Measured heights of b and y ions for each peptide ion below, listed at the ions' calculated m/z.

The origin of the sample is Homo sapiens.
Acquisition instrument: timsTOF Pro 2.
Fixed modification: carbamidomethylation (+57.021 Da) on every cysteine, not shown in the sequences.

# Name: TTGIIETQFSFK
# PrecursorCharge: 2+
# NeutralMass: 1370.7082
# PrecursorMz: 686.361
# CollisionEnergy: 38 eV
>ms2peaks
260.12; 755 [b3+],
373.21; 490 [b4+],
381.21; 375 [y3+],
486.29; 264 [b5+],
528.28; 298 [y4+],
615.33; 269 [b6+],
656.34; 380 [y5+],
757.39; 322 [y6+],
886.43; 971 [y7+],
991.51; 394 [b9+],
999.51; 1000 [y8+],
1112.60; 231 [y9+],
1169.62; 476 [y10+]

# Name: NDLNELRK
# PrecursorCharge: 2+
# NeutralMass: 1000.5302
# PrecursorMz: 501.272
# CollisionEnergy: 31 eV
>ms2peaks
416.30; 1000 [y3+],
545.34; 457 [y4+],
586.25; 628 [b5+],
659.38; 381 [y5+],
699.33; 619 [b6+],
772.47; 86 [y6+],
855.43; 590 [b7+],
887.49; 505 [y7+]

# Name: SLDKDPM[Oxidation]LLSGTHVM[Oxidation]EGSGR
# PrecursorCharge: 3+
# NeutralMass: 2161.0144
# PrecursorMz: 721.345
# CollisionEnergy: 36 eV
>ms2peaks
328.67; 888 [b6++],
376.17; 632 [y7++],
376.19; 784 [y4+],
515.27; 472 [b9++],
559.27; 600 [b5+],
567.25; 984 [y11++],
623.80; 656 [y12++],
652.27; 1000 [y6+],
656.32; 520 [b6+],
680.34; 792 [y13++],
751.34; 392 [y7+],
753.86; 616 [y14++],
755.88; 760 [b14++],
802.38; 448 [y15++],
803.36; 984 [b7+],
859.90; 256 [y16++],
888.40; 176 [y8+],
916.44; 376 [b8+],
923.94; 856 [y17++],
989.45; 440 [y9+],
1029.53; 288 [b9+],
1046.47; 352 [y10+],
1133.50; 72 [y11+]

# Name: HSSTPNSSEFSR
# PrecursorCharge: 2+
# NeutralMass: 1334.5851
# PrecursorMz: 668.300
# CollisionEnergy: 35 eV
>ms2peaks
225.10; 739 [b2+],
409.22; 364 [y3+],
413.18; 625 [b4+],
711.31; 625 [b7+],
826.37; 625 [y7+],
923.42; 841 [y8+],
927.38; 477 [b9+],
1024.47; 705 [y9+],
1111.50; 1000 [y10+],
1198.53; 466 [y11+]